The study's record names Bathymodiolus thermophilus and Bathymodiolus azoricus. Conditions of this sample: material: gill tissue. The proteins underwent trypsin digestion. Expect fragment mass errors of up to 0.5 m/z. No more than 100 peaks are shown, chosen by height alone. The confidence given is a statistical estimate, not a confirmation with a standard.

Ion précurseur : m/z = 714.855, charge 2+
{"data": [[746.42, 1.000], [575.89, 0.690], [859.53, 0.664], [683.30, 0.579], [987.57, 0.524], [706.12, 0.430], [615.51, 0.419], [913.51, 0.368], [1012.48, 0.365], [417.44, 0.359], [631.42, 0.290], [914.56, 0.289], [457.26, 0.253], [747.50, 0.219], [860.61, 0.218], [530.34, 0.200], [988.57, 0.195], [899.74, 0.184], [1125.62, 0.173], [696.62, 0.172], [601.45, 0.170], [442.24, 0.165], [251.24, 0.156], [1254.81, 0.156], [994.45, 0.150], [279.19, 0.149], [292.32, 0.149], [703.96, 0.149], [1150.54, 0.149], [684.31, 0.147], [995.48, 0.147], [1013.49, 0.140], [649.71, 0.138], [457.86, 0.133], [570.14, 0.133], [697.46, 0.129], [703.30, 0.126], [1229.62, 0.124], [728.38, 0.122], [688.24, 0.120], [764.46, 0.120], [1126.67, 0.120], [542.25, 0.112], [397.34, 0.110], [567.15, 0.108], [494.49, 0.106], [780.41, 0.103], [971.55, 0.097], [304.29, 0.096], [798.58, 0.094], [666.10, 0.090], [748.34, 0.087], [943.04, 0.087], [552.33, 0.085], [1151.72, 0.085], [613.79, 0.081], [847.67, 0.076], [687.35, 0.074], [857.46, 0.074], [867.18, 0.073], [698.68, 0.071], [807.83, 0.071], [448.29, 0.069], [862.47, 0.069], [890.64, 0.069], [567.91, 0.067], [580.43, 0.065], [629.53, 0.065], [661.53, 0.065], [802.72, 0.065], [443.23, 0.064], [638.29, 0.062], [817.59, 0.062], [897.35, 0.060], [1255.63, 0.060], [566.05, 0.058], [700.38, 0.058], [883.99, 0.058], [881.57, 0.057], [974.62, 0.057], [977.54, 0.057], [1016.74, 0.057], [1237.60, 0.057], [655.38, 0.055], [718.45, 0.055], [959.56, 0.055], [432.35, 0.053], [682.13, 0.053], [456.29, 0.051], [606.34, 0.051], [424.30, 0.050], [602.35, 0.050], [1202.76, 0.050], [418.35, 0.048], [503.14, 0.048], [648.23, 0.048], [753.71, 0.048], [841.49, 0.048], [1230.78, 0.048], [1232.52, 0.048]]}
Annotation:
304.29  y2
417.44  y3
530.34  y4
631.42  y5
746.42  y6
859.53  y7
987.57  y8
494.49  y8++
1150.54  y9
575.89  y9++
279.19  b2
442.24  b3
570.14  b4
683.30  b5
1012.48  b8
1125.62  b9
728.38  y6-H2O
841.49  y7-H2O
424.30  b3-H2O
552.33  b4-H2O
780.41  b6-H2O
994.45  b8-H2O
1237.60  b10-NH3
251.24  a2
542.25  a4
655.38  a5
706.12  prec-H2O++
418.35  y3 13C
443.23  b3 13C
684.31  b5 13C
747.50  y6 13C
860.61  y7 13C
988.57  y8 13C
1013.49  b8 13C
1126.67  b9 13C
1151.72  y9 13C
Proposed peptide: DYYQIDTIIER
Probability: 99%
Alternative assignments: none
PTMs: none
Monoisotopic mass: 1427.6933 Da
Explained intensity: 56%
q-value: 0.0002
Observed mass: 1427.695 Da